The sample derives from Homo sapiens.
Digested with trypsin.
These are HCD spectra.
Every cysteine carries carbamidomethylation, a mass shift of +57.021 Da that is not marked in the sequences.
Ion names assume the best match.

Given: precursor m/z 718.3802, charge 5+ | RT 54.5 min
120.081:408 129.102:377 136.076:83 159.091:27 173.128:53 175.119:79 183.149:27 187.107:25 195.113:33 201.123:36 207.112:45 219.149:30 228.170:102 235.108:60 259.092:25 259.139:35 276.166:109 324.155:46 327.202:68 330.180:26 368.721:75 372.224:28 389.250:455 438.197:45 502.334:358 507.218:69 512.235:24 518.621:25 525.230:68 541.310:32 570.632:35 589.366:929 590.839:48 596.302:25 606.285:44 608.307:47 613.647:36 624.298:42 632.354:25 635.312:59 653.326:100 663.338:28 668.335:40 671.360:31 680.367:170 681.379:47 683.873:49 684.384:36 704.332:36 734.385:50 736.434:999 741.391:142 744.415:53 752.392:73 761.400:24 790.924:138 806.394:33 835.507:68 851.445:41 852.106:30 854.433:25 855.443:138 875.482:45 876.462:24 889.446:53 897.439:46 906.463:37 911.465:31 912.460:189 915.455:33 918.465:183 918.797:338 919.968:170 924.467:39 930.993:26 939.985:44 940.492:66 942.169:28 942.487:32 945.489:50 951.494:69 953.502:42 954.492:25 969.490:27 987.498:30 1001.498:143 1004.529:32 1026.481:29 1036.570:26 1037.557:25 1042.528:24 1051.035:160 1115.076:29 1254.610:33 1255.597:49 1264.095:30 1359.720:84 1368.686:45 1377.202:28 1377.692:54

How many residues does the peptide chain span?
Number of residues: 32.

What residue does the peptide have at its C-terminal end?
The residue is arginine (R).

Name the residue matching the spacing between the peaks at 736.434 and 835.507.
The observed gap, 99.073, agrees with the residue mass of valine (V), 99.068.

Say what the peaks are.
mz,ion
120.081,F immonium
136.076,Y immonium
159.091,W immonium
173.128,int. SI-CO
175.119,y_1
187.107,int. SV
195.113,int. PP
201.123,int. SI
207.112,int. FS-CO
228.170,b_2
235.108,int. FS
259.092,int. EE
259.139,y_2-NH3
276.166,y_2
324.155,int. PPE
368.721,y_6^2
372.224,y_3-NH3
389.250,y_3
438.197,int. PPEGG
502.334,y_4
525.230,int. PPEGGS
541.310,b_10^2
570.632,b_15^3
589.366,y_5
590.839,b_11^2
613.647,b_16^3
671.360,y_13-H2O^2
680.367,y_13^2
683.873,b_12^2
736.434,y_6
741.391,b_13^2
744.415,y_14^2
790.924,b_14^2
835.507,y_7
851.445,b_22^3
855.443,b_15^2
875.482,y_16^2
889.446,b_24^3
911.465,b_16-NH3^2
918.465,b_25^3
918.797,b_25^3 isotope
919.968,b_16^2
930.993,y_17-H2O^2
951.494,b_26^3
953.502,b_9
1001.498,b_17^2
1004.529,y_18^2
1036.570,y_10
1042.528,b_18-NH3^2
1051.035,b_18^2
1115.076,b_19^2
1359.720,y_13
1368.686,b_25-NH3^2
1377.202,b_25^2

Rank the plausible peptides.
VKGITTSEHKVWDVEEYVKPPEGGSVFSIITR (0.98)

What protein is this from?
P2X purinoceptor 2 (P2RX2, Q9UBL9), residues 82 to 113.

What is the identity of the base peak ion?
The ion at m/z 736.434 is y_6, corresponding to the last 6 residues (FSIITR), charge 1+.

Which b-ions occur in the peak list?
b2, b9, b10, b11, b12, b13, b14, b15, b16, b17, b18, b19, b22, b24, b25 and b26.

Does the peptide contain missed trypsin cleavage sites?
It contains 2, located after K2 and K10.